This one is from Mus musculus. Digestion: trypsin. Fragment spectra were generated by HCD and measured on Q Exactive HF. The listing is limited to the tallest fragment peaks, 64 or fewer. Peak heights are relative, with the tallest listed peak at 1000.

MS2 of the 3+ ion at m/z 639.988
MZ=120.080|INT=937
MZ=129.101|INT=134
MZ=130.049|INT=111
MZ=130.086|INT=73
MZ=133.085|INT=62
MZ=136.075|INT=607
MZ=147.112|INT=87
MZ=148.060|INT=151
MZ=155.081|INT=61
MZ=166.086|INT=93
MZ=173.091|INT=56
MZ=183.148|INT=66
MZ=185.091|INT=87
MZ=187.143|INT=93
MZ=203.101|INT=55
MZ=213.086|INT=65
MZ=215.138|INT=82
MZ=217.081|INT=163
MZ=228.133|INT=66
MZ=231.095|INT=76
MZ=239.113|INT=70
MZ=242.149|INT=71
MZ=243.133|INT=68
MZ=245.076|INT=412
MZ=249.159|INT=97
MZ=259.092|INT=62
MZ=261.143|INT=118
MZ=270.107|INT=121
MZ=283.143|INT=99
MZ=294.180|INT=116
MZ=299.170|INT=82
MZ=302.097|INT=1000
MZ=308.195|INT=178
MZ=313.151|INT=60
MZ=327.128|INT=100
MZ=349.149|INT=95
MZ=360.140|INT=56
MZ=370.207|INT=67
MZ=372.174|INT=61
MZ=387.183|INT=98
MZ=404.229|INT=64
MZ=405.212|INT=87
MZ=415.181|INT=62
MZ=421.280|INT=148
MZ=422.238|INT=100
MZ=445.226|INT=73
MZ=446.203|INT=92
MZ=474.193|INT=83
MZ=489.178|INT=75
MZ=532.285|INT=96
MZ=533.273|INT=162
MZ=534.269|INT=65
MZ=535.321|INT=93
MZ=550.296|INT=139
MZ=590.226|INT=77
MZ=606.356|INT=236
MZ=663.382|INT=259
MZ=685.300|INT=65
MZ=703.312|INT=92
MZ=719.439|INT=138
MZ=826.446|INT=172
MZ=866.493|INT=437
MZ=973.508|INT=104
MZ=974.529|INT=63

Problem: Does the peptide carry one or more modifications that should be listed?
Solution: Negative.

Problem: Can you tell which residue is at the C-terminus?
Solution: K, that is, lysine.

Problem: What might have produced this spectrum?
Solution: ITTEEEIEFYIQQFK
ID confidence: 0.99

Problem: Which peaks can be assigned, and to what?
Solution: 147.112 y1, 294.180 y2, 422.238 y3, 550.296 y4, 663.382 y5, 826.446 y6, 973.508 y7, 215.138 b2, 445.226 b4, 703.312 b6, 129.101 y1-H2O, 130.086 y1-NH3, 404.229 y3-H2O, 405.212 y3-NH3, 532.285 y4-H2O, 533.273 y4-NH3, 685.300 b6-H2O, 187.143 a2, 360.140 int TEE, 370.207 int IQQ, 372.174 int EEI, 489.178 int TEEE, 120.080 immonium F, 136.075 immonium Y

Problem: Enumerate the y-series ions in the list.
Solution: y1, y2, y3, y4, y5, y6 and y7.

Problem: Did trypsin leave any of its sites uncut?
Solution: There are none.